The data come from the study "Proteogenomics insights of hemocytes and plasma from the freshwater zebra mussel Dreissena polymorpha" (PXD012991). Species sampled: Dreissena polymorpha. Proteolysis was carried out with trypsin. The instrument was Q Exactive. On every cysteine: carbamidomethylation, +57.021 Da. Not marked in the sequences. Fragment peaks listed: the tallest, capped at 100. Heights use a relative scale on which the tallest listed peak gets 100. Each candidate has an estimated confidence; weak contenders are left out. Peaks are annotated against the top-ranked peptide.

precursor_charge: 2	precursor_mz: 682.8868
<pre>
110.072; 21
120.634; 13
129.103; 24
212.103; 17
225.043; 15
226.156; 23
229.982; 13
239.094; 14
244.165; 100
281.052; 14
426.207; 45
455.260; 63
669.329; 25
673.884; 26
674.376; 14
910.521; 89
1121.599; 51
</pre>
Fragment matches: y1-H2O+ at 129.103, internal PN at 212.103, y2-H2O+ at 226.156, y2+ at 244.165, b4+ at 426.207, y4+ at 455.260, b6+ at 669.329, parent-H2O++ at 673.884, parent-NH3++ at 674.376, b8+ at 910.521, b10+ at 1121.599
Potential peptides:
1. RGPDKDLKPNPK 0.90
Modified residues: none; Formula: C59H101N19O18; Calculated mass: 1363.7572 Da; Precursor error: +1.4 ppm; Matched intensity: 84%; Backbone bonds with an ion: 4 of 11; Taxon: Dreissena polymorpha; Measured neutral mass: 1363.759 Da